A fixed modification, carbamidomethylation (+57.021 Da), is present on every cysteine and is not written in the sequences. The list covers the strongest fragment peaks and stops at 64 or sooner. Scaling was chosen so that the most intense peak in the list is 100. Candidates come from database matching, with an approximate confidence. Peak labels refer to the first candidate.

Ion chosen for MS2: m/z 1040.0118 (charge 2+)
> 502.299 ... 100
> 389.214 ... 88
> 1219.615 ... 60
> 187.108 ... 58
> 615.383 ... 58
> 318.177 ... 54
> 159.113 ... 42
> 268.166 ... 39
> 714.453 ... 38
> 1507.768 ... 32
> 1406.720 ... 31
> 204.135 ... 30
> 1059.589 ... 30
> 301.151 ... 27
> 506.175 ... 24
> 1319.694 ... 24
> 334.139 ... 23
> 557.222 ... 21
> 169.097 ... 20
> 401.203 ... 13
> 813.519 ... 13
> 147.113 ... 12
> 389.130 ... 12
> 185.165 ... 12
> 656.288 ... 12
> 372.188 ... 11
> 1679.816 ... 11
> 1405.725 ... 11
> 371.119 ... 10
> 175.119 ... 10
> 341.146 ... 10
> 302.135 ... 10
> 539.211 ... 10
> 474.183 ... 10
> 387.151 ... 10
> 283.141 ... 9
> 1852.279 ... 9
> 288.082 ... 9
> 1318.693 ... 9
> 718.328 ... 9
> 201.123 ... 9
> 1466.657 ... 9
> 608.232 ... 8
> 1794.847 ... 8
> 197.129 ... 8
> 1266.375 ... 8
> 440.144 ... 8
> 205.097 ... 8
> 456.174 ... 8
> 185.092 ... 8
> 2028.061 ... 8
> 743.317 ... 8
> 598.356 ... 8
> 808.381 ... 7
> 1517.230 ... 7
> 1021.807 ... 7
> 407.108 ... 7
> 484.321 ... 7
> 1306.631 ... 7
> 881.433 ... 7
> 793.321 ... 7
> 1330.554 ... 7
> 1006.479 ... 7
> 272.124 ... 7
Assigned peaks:
502.299 y5+
389.214 y4+
1219.615 y11+
187.108 b2+
615.383 y6+
318.177 y3+
159.113 a2+
268.166 b3-H2O+
714.453 y7+
204.135 y2+
1059.589 y10+
301.151 y3-NH3+
506.175 int VCDM
169.097 b2-H2O+
401.203 b4+
813.519 y8+
147.113 y1+
389.130 int DGDT
656.288 b7-H2O+
372.188 y4-NH3+
1405.725 y13+
302.135 int SVD
387.151 int VDGD
288.082 int DGD
1318.693 y12+
743.317 b8-H2O+
598.356 y6-NH3+
407.108 int CDM
272.124 int VDG
Best hit: VSVDGDTSVCDMVVILANGK
ID confidence: 0.99
Intensity explained: 68%; Cleavages seen: 14 of 19; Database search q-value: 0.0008; From protein: Arginine biosynthesis bifunctional protein ArgJ (argJ, A3DBJ3); Precursor neutral mass: 2078.009 Da; Order taken from the database: V1-S2, V3-D4, G5-T7, D11-M12

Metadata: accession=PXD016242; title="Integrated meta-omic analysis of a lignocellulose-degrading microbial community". Recorded for this sample: organism: SEM1b microbial consortium (Ruminiclostridium thermocellum, Coprothermobacter proteolyticus, Methanothermobacter thermautotrophicus and others); material: cells from culture; medium: spruce cellulose medium; time: 13 h. Protease used: trypsin. Spectra were recorded on Q Exactive using HCD fragmentation.